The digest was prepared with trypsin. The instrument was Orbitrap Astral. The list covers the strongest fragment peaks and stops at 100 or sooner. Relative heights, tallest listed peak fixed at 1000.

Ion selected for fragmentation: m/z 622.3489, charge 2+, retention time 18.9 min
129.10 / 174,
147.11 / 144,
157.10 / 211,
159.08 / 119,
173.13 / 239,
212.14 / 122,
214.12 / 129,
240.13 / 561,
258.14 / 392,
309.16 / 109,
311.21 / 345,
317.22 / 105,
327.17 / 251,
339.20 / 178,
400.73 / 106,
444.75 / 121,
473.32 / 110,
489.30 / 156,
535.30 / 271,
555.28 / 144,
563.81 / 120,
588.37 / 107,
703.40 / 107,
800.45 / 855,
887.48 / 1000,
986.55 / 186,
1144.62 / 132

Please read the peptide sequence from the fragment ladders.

The neutral mass calculated from the precursor m/z 622.3489 and charge 2+ is 1242.683 Da.

y-ion ladder, read starting at the C-terminus, from H2O plus a proton (19.018):
y1 147.11: +128.09 = K
y3 317.22: +170.11 = maybe A + V, or G + L/I; order not shown
y5 489.30: +172.08 = maybe A + T; order not shown
y6 588.37: +99.07 = V
y7 703.40: +115.03 = D
y8 800.45: +97.05 = P
y9 887.48: +87.03 = S
y10 986.55: +99.07 = V
y12 1144.62: +158.07 = maybe A + S, or G + T; order not shown
Last y ion to whole peptide (MH+): 99.07 = V

Take a proton (1.007) as the start and read the b series from the N-terminus:
b? 157.10: +156.09 = maybe R, or G + V; order not shown
b? 258.14: +101.04 = T

Between the cleavages of b 157.10 and y 1144.62, by the precursor mass: 57.02 = G

Putting the steps together: VGTVSPDV<172.08><170.11>K. This is not a full sequence.

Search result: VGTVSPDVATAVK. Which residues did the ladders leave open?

172.08 = AT (calculated 172.085)
170.11 = AV (calculated 170.106)
Total: 1242.682 Da calculated, 1242.683 Da from the precursor.

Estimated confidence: confident
Assigned peaks: 147.11 y1 | 317.22 y3 | 489.30 y5 | 588.37 y6 | 703.40 y7 | 800.45 y8 | 400.73 y8++ | 887.48 y9 | 986.55 y10 | 1144.62 y12 | 157.10 b2 | 258.14 b3 | 535.30 y11-H2O++ | 563.81 y12-H2O++ | 240.13 b3-H2O | 339.20 b4-H2O | 129.10 a2 | 159.08 int(GT) | 555.28 int(PDVATA)